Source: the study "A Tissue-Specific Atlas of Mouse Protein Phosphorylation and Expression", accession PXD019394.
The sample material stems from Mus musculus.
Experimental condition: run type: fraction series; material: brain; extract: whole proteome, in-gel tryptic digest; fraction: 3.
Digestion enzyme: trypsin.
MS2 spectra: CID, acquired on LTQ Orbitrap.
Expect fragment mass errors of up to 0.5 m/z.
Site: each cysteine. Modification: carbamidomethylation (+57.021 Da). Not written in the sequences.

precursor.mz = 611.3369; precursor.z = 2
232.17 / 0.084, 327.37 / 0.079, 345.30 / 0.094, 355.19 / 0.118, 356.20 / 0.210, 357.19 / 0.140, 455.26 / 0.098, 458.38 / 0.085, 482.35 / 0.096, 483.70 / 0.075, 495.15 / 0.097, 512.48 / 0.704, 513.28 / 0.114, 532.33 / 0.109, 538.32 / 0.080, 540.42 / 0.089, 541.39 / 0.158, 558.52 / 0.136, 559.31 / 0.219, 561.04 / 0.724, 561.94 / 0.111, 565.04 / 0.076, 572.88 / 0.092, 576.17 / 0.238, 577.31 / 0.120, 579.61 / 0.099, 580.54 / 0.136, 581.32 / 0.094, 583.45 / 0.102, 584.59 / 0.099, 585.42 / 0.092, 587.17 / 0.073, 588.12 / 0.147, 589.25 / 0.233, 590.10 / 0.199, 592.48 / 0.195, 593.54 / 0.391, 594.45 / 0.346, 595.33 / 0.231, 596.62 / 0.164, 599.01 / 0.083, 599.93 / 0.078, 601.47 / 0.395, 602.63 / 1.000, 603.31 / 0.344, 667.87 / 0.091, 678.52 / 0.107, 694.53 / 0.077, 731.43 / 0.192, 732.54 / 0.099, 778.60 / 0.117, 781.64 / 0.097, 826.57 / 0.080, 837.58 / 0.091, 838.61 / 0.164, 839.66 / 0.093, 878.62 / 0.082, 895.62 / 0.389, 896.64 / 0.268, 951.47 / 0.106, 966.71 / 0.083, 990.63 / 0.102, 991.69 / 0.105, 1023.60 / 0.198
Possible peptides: {"TPGAGGSVHLLGR": "99%"}
Elemental formula: C52H88N18O16
Monoisotopic mass: 1220.6626 Da
Precursor mass error: -2.7 ppm
Bonds covered: 10 of 12
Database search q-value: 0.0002
Protein match: Formin-2 (Fmn2, Q9JL04)
Taxon: Mus musculus
Precursor neutral mass: 1220.659 Da
Fragment matches: y2 at 232.17, y3 at 345.30, a5 at 356.20, y4 at 458.38, y10++ at 483.70, y11++ at 512.48, y12++ at 561.04, precursor-H2O++ at 602.63, precursor-NH3++ at 603.31, y6 at 694.53, y7 at 781.64, y8 at 838.61, y8 isotope at 839.66, y9 at 895.62, y9 isotope at 896.64, y10 at 966.71, b11 at 990.63, y11 at 1023.60